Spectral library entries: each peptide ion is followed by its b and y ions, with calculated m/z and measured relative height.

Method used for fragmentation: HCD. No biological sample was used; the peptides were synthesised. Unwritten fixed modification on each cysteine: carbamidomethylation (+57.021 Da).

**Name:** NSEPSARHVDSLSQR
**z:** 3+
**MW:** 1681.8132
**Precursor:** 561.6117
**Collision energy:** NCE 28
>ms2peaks
175.119 = 10 = y1
202.082 = 120 = b2
331.125 = 80 = b3
440.207 = 20 = b8^2
489.741 = 10 = b9^2
547.255 = 20 = b10^2
584.813 = 10 = y10^2
590.326 = 60 = y5
628.329 = 30 = y11^2
676.855 = 999 = y12^2
705.353 = 50 = y6
741.376 = 170 = y13^2
784.892 = 70 = y14^2
879.407 = 10 = b8

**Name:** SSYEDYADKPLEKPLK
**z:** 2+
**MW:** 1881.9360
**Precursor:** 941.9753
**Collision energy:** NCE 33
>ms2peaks
147.113 = 180 = y1
175.071 = 60 = b2
260.197 = 120 = y2
338.135 = 130 = b3
357.250 = 999 = y3
467.177 = 140 = b4
476.813 = 40 = y8^2
485.345 = 340 = y4
582.204 = 280 = b5
614.387 = 80 = y5
651.377 = 250 = y11^2
708.890 = 160 = y12^2
727.471 = 30 = y6
745.268 = 120 = b6
773.412 = 200 = y13^2
812.380 = 60 = b14^2
816.305 = 100 = b7
824.524 = 699 = y7
854.943 = 280 = y14^2
868.923 = 60 = b15^2
898.459 = 80 = y15^2
931.332 = 80 = b8
952.619 = 400 = y8
1059.427 = 60 = b9
1067.646 = 240 = y9
1138.683 = 380 = y10
1269.563 = 50 = b11
1301.746 = 170 = y11
1398.606 = 90 = b12
1416.773 = 240 = y12
1526.701 = 240 = b13
1545.816 = 120 = y13

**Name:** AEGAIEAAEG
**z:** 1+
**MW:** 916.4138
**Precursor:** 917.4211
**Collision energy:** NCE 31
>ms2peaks
201.087 = 380 = b2
205.082 = 50 = y2
258.108 = 619 = b3
276.119 = 90 = y3
329.146 = 999 = b4
442.230 = 350 = b5
476.199 = 110 = y5
571.272 = 340 = b6
642.309 = 320 = b7
713.346 = 140 = b8

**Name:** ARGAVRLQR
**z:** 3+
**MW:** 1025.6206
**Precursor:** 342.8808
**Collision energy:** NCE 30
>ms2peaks
175.119 = 360 = y1
178.606 = 20 = b4^2
208.634 = 40 = y3^2
228.146 = 40 = b2
285.167 = 70 = b3
303.178 = 220 = y2
306.190 = 370 = b6^2
336.219 = 50 = y5^2
356.204 = 440 = b4
362.732 = 70 = b7^2
371.738 = 140 = y6^2
400.248 = 999 = y7^2
416.262 = 370 = y3
426.762 = 160 = b8^2
455.272 = 170 = b5

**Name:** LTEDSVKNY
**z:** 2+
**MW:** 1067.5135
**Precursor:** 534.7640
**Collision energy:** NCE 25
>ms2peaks
182.081 = 300 = y1
215.139 = 589 = b2
296.124 = 130 = y2
344.182 = 10 = b3
424.219 = 240 = y3
427.698 = 30 = y7^2
444.227 = 40 = b8^2
459.209 = 90 = b4
478.222 = 140 = y8^2
523.287 = 70 = y4
546.241 = 20 = b5
610.320 = 190 = y5
645.309 = 70 = b6
725.346 = 390 = y6
773.404 = 60 = b7
854.389 = 999 = y7
887.447 = 190 = b8
955.437 = 559 = y8

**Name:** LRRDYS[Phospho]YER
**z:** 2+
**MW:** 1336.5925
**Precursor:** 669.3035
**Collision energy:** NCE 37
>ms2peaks
175.119 = 999 = y1
270.192 = 140 = b2
271.164 = 140 = b4^2
426.294 = 180 = b3
467.225 = 200 = y3
541.320 = 180 = b4
704.384 = 80 = b5

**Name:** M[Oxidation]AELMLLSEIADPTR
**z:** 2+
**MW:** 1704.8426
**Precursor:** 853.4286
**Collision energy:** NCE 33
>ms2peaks
175.119 = 60 = y1
219.080 = 140 = b2
348.122 = 170 = b3
373.219 = 999 = y3
461.206 = 120 = b4
488.246 = 130 = y4
559.283 = 150 = y5
592.247 = 140 = b5
672.367 = 160 = y6
705.331 = 90 = b6
801.410 = 140 = y7
818.415 = 30 = b7
888.442 = 649 = y8
1001.526 = 460 = y9
1114.610 = 350 = y10
1245.651 = 90 = y11
1358.735 = 50 = y12
1487.777 = 20 = y13

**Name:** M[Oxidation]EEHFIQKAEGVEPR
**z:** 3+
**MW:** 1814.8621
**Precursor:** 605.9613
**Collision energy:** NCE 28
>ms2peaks
272.172 = 999 = y2
277.085 = 77 = b2
406.128 = 77 = b3
443.243 = 230 = y8^2
500.283 = 77 = y4
543.187 = 77 = b4
557.304 = 692 = y5
563.814 = 77 = y10^2
565.769 = 384 = b9^2
630.290 = 307 = b10^2
637.349 = 154 = y11^2
686.347 = 768 = y6
690.255 = 154 = b5
705.878 = 307 = y12^2
757.384 = 692 = y7
770.399 = 230 = y13^2
772.856 = 230 = b13^2
803.339 = 307 = b6
885.479 = 154 = y8
931.398 = 307 = b7

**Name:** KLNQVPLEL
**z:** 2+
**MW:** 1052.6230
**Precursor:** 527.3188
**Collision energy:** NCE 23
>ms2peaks
132.102 = 350 = y1
242.186 = 10 = b2
261.145 = 160 = y2
292.182 = 40 = b5^2
340.708 = 280 = b6^2
356.229 = 10 = b3
374.229 = 20 = y3
397.250 = 50 = b7^2
461.771 = 150 = b8^2
471.281 = 649 = y4
484.288 = 60 = b4
570.350 = 70 = y5
583.356 = 999 = b5
680.409 = 40 = b6
793.493 = 799 = b7
922.536 = 699 = b8

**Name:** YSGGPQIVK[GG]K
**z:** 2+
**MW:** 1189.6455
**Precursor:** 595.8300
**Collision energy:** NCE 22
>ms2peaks
147.113 = 310 = y1
251.103 = 300 = b2
308.124 = 40 = b3
365.146 = 180 = b4
389.251 = 310 = y2
413.761 = 310 = y6^2
442.272 = 140 = y7^2
470.782 = 999 = y8^2
488.319 = 390 = y3
514.298 = 579 = y9^2
522.777 = 10 = b9^2
590.257 = 70 = b6
601.403 = 170 = y4
703.341 = 150 = b7
729.462 = 30 = y5
802.409 = 110 = b8
826.515 = 310 = y6
883.536 = 140 = y7
940.557 = 400 = y8
1027.589 = 120 = y9
1044.547 = 240 = b9

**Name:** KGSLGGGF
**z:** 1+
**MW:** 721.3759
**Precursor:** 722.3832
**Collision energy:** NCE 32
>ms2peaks
166.086 = 300 = y1
223.108 = 440 = y2
273.156 = 659 = b3
280.129 = 410 = y3
337.151 = 999 = y4
386.240 = 929 = b4
443.261 = 430 = b5
450.235 = 400 = y5
500.283 = 509 = b6
557.304 = 440 = b7

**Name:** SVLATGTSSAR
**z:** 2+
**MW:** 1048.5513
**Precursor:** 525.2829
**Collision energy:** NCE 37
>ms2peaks
175.119 = 150 = y1
187.108 = 839 = b2
246.156 = 30 = y2
300.192 = 300 = b3
333.188 = 50 = y3
371.229 = 30 = b4
420.220 = 120 = y4
521.268 = 140 = y5
578.289 = 579 = y6
679.337 = 999 = y7
750.374 = 909 = y8
863.458 = 629 = y9

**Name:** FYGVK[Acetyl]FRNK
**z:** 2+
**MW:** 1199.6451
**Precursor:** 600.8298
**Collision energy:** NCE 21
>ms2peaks
147.113 = 40 = y1
261.156 = 40 = y2
311.139 = 280 = b2
368.160 = 200 = b3
417.257 = 140 = y3
445.764 = 869 = y7^2
467.229 = 80 = b4
527.296 = 490 = y8^2
564.325 = 260 = y4
637.334 = 140 = b5
734.431 = 480 = y5
784.403 = 50 = b6
833.499 = 40 = y6
890.521 = 999 = y7
940.504 = 100 = b7
1054.547 = 100 = b8

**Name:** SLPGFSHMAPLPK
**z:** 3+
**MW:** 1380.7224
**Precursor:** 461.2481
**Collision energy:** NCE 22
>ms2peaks
201.123 = 120 = b2
244.166 = 70 = y2
454.302 = 30 = y4
514.273 = 20 = y9^2
525.340 = 20 = y5
542.784 = 60 = y10^2
591.310 = 999 = y11^2
656.380 = 20 = y6